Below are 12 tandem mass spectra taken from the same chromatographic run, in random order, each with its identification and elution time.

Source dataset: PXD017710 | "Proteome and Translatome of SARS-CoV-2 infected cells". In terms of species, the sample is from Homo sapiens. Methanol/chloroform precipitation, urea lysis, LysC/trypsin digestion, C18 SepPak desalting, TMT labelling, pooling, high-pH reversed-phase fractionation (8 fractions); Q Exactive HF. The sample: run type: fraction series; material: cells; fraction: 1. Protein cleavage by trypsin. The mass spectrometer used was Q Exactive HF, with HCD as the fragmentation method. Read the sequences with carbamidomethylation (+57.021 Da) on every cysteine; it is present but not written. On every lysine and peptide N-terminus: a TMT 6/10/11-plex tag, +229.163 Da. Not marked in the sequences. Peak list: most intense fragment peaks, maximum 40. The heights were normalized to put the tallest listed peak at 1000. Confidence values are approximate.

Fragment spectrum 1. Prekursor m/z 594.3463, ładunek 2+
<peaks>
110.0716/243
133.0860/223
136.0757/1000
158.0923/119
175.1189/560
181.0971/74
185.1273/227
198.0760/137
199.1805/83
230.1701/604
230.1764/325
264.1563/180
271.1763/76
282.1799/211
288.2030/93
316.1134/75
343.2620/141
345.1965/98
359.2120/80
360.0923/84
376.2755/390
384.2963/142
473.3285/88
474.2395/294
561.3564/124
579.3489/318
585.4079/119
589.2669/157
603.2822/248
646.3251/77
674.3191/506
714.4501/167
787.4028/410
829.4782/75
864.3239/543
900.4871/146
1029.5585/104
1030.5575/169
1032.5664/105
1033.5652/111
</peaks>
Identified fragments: 175.12 y1 | 288.20 y2 | 585.41 y5 | 714.45 y6 | 829.48 y7 | 359.21 b1 | 474.24 b2 | 603.28 b3 | 674.32 b4 | 787.40 b5 | 900.49 b6 | 158.09 y1-NH3 | 271.18 y2-NH3 | 646.33 a4 | 316.11 int(DEA) | 230.17 intact tag
Proposed peptides:
  EDEALLIR (almost certain, 99%)
Elution time: 58.3 minutes

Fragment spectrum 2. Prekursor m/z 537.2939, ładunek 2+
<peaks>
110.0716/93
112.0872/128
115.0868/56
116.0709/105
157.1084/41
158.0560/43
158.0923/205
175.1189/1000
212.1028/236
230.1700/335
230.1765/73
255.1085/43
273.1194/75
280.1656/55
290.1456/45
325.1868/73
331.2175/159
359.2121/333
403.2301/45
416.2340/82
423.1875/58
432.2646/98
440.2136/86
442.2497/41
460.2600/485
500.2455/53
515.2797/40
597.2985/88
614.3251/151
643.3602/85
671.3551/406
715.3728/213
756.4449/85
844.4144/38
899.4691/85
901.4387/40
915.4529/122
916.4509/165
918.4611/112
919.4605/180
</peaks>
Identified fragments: 175.12 y1 | 290.15 y2 | 403.23 y3 | 614.33 y5 | 715.37 y6 | 359.21 b1 | 460.26 b2 | 671.36 b4 | 899.47 b6 | 157.11 y1-H2O | 158.09 y1-NH3 | 273.12 y2-NH3 | 500.25 y4-NH3 | 597.30 y5-NH3 | 442.25 b2-H2O | 331.22 a1 | 432.26 a2 | 643.36 a4 | 212.10 int(PN) | 325.19 int(PNL) | 440.21 int(PNLD) | 112.09 imm(R-NH3) | 230.17 intact tag
Proposed peptides:
  ETPNLDR (almost certain, 98%)
Elution time: 19.6 minutes

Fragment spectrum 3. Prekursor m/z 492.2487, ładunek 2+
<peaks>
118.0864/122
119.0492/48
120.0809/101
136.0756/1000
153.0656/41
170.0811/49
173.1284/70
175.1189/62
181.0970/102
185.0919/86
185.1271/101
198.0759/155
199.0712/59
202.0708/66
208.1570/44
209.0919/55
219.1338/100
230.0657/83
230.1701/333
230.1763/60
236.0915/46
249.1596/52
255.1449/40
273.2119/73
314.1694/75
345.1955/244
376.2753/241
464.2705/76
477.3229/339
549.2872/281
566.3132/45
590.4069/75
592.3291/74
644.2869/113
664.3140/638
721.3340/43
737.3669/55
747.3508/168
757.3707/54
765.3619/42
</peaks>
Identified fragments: 118.09 y1 | 219.13 y2 | 345.20 b1 | 549.29 b3 | 664.31 b4 | 765.36 b5 | 747.35 b5-H2O | 464.27 a2 | 737.37 a5 | 120.08 imm(F) | 230.17 intact tag
Proposed peptides:
  DFGDTTV (almost certain, 98%)
Elution time: 55.4 minutes

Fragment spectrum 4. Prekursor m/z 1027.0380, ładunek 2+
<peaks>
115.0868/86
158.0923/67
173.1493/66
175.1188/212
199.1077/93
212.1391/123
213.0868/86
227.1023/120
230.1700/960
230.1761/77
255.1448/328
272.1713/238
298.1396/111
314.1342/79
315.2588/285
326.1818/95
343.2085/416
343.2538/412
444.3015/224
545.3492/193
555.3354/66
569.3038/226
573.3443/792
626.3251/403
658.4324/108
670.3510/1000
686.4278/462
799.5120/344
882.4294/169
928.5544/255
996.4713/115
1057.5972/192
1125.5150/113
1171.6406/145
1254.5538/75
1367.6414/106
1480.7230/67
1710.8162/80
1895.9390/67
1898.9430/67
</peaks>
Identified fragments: 175.12 y1 | 272.17 y2 | 343.21 y3 | 569.30 y5 | 670.35 y6 | 882.43 y8 | 996.47 y9 | 1125.52 y10 | 1254.55 y11 | 1367.64 y12 | 1480.72 y13 | 1710.82 y15 | 343.25 b1 | 444.30 b2 | 573.34 b3 | 686.43 b4 | 799.51 b5 | 928.55 b6 | 1057.60 b7 | 1171.64 b8 | 158.09 y1-NH3 | 255.14 y2-NH3 | 326.18 y3-NH3 | 555.34 b3-H2O | 315.26 a1 | 545.35 a3 | 658.43 a4 | 199.11 int(TP) | 213.09 int(PD) | 227.10 int(PE) | 298.14 int(PEA) | 314.13 int(PDT) | 230.17 intact tag
Proposed peptides:
  LTELLEENPDTPEAPR (almost certain, 99%)
Elution time: 98.6 minutes

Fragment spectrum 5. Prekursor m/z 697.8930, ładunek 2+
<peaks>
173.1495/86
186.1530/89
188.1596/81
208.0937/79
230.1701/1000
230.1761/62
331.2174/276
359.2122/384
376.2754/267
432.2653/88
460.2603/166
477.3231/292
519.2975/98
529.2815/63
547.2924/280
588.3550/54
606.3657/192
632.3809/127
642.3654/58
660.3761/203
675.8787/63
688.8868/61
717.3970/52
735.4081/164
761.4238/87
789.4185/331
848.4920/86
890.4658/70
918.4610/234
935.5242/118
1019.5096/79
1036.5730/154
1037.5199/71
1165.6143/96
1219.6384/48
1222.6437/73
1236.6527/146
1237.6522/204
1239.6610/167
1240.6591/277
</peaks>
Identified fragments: 376.28 y1 | 477.32 y2 | 606.37 y3 | 735.41 y4 | 848.49 y5 | 935.52 y6 | 1036.57 y7 | 359.21 b1 | 460.26 b2 | 547.29 b3 | 660.38 b4 | 789.42 b5 | 918.46 b6 | 1019.51 b7 | 588.36 y3-H2O | 717.40 y4-H2O | 529.28 b3-H2O | 642.37 b4-H2O | 331.22 a1 | 432.27 a2 | 519.30 a3 | 632.38 a4 | 761.42 a5 | 890.47 a6 | 688.89 precursor-H2O++ | 230.17 intact tag
Proposed peptides:
  ETSLEETK (almost certain, 99%)
Elution time: 32.0 minutes

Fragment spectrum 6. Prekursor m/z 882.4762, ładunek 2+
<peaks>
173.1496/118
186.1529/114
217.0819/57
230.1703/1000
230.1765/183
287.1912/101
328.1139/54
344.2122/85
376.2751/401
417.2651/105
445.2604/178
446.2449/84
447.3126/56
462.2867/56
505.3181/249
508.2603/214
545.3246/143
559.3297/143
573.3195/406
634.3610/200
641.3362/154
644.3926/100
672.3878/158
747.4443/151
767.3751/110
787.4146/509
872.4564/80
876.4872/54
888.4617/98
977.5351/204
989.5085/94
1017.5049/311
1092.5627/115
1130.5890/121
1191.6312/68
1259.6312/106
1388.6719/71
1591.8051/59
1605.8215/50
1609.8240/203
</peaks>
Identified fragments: 376.28 y1 | 505.32 y2 | 634.36 y3 | 747.44 y4 | 876.49 y5 | 977.54 y6 | 1092.56 y7 | 1191.63 y8 | 287.19 b1 | 344.21 b2 | 445.26 b3 | 573.32 b4 | 672.39 b5 | 787.41 b6 | 888.46 b7 | 1017.50 b8 | 1130.59 b9 | 1259.63 b10 | 1388.67 b11 | 417.27 a3 | 545.32 a4 | 644.39 a5 | 989.51 a8 | 217.08 int(DT) | 230.17 intact tag
Proposed peptides:
  GGTQVDTEIEEK (almost certain, 99%)
Elution time: 46.9 minutes

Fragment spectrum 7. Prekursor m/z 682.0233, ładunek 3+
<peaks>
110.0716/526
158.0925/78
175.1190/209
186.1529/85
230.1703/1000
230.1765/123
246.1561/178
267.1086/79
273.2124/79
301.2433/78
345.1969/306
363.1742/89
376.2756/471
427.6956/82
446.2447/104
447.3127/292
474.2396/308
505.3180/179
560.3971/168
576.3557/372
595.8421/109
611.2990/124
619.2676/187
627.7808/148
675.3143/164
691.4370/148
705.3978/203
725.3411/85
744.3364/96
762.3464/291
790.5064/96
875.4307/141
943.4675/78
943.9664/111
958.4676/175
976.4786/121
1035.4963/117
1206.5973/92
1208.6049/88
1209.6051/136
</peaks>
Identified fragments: 376.28 y1 | 447.31 y2 | 560.40 y3 | 691.44 y4 | 790.51 y5 | 595.84 y8++ | 345.20 b1 | 474.24 b2 | 611.30 b3 | 725.34 b4 | 363.17 b4++ | 427.70 b5++ | 627.78 b8++ | 619.27 b8-NH3++ | 446.24 a2 | 267.11 int(EH) | 110.07 imm(H) | 230.17 intact tag
Proposed peptides:
  DEHNEERDVMLAK (almost certain, 99%)
Elution time: 36.9 minutes

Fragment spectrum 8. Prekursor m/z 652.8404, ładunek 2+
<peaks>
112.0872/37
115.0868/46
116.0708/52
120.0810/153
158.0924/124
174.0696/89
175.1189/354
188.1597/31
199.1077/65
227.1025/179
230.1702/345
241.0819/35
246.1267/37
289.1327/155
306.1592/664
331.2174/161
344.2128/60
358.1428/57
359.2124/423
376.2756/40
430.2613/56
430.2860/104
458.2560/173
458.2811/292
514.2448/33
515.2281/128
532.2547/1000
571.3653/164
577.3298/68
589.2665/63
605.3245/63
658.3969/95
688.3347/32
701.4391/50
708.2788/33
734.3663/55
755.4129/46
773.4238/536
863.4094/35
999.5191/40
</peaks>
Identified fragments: 175.12 y1 | 306.16 y2 | 532.25 y4 | 359.21 b1 | 458.28 b2 | 571.37 b3 | 658.40 b4 | 773.42 b5 | 999.52 b7 | 158.09 y1-NH3 | 289.13 y2-NH3 | 514.24 y4-H2O | 515.23 y4-NH3 | 755.41 b5-H2O | 331.22 a1 | 430.29 a2 | 199.11 int(PE-CO) | 227.10 int(PE) | 358.14 int(PEM) | 112.09 imm(R-NH3) | 230.17 intact tag
Proposed peptides:
  EVLSDPEMR (almost certain, 99%)
Elution time: 46.3 minutes

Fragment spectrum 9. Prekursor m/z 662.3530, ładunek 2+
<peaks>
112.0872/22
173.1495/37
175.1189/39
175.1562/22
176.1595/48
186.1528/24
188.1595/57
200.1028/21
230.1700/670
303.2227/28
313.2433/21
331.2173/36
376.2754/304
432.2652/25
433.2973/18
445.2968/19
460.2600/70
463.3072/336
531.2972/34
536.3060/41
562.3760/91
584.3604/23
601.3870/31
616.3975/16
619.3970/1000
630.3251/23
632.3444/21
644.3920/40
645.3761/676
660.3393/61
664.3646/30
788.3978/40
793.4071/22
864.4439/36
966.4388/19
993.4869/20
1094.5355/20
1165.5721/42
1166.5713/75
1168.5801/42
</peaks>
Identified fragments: 376.28 y1 | 536.31 y2 | 664.36 y3 | 793.41 y4 | 864.44 y5 | 993.49 y6 | 331.22 b1 | 460.26 b2 | 531.30 b3 | 660.34 b4 | 788.40 b5 | 303.22 a1 | 432.27 a2 | 632.34 a4 | 230.17 intact tag
Proposed peptides:
  TEAEQCK (almost certain, 99%)
Elution time: 13.4 minutes

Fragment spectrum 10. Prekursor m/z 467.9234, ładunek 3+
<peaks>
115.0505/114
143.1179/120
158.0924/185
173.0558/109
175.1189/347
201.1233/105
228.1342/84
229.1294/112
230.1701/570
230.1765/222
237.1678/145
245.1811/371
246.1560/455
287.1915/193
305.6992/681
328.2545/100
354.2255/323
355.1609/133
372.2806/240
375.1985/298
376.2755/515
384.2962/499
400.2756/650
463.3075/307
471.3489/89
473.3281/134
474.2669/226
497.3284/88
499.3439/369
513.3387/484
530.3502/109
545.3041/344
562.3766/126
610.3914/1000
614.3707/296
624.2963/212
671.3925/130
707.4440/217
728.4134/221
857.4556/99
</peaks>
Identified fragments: 175.12 y1 | 246.16 y2 | 375.20 y3 | 474.27 y4 | 545.30 y5 | 287.19 b1 | 400.28 b2 | 499.34 b3 | 614.37 b4 | 671.39 b5 | 728.41 b6 | 857.46 b7 | 158.09 y1-NH3 | 229.13 y2-NH3 | 372.28 a2 | 471.35 a3 | 230.17 intact tag
Proposed peptides:
  GLVDGGEAVEAR (almost certain, 99%)
Elution time: 41.0 minutes

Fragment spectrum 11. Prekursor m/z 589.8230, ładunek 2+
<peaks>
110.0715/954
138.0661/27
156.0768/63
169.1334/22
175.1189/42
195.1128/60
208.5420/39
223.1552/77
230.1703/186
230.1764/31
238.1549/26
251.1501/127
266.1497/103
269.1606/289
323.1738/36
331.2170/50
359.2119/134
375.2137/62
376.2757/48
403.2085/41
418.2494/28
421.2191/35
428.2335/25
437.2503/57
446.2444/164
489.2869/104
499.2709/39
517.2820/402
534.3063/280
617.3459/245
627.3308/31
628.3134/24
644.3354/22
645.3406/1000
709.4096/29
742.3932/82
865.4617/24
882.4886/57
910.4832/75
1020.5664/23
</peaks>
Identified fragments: 269.16 y2 | 437.25 y4 | 534.31 y5 | 359.21 b1 | 446.24 b2 | 517.28 b3 | 645.34 b4 | 742.39 b5 | 910.48 b7 | 251.15 y2-H2O | 323.17 y6-NH3++ | 428.23 b2-H2O | 499.27 b3-H2O | 627.33 b4-H2O | 628.31 b4-NH3 | 331.22 a1 | 418.25 a2 | 489.29 a3 | 617.35 a4 | 882.49 a7 | 195.11 int(PP) | 266.15 int(PPA) | 403.21 int(PPAH) | 110.07 imm(H) | 230.17 intact tag
Proposed peptides:
  ESAQPPAHL (almost certain, 99%)
Elution time: 29.3 minutes

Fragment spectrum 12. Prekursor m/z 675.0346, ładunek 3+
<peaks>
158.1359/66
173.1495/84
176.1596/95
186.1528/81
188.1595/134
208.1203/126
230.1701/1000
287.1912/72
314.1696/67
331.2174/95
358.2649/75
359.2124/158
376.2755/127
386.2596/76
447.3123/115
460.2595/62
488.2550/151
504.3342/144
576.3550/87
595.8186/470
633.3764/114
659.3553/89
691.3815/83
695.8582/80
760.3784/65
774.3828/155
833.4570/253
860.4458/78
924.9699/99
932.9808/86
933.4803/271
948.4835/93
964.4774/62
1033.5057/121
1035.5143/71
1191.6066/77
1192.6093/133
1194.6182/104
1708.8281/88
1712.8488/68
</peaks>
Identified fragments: 504.33 y2 | 633.38 y3 | 833.46 y5 | 948.48 y6 | 359.21 b1 | 488.26 b2 | 595.82 b6++ | 695.86 b8++ | 760.38 b9++ | 331.22 a1 | 460.26 a2 | 230.17 intact tag
Proposed peptides:
  EETKEDAEEKQ (almost certain, 99%)
Elution time: 21.2 minutes